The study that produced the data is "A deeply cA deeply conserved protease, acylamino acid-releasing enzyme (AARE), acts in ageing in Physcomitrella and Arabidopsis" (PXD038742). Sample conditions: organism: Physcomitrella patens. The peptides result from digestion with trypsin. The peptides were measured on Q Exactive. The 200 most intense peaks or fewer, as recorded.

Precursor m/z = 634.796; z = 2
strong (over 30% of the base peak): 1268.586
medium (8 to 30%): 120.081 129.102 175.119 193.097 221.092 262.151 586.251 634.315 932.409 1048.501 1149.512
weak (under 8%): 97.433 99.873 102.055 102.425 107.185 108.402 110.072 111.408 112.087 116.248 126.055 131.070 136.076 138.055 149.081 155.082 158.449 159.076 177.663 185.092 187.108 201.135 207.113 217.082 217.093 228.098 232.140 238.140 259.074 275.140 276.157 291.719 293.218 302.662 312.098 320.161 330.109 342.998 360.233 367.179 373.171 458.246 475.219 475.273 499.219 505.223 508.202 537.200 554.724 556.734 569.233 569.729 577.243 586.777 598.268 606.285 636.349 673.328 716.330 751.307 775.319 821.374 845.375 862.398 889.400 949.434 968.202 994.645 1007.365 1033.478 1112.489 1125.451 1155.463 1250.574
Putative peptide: GYVSEEESGRR
Reliability: 0.99
Alternatives: none close
Mods: none
Calculated monoisotopic mass: 1267.5793 Da
Intensity explained: 51%
Bond coverage: 8 of 10
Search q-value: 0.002
Observed mass: 1267.577 Da
Explained peaks: 102.055 [immonium E], 112.087 [immonium R-NH3], 136.076 [immonium Y], 175.119 [y1], 193.097 [a2], 221.092 [b2], 302.662 [y5(2+)], 320.161 [b3], 367.179 [y6(2+)], 458.246 [y4-NH3], 475.219 [y8(2+)], 475.273 [y4], 606.285 [y10(2+)], 716.330 [y6-NH3], 845.375 [y7-NH3], 862.398 [y7], 932.409 [y8-NH3], 949.434 [y8], 1048.501 [y9], 1268.586 [precursor]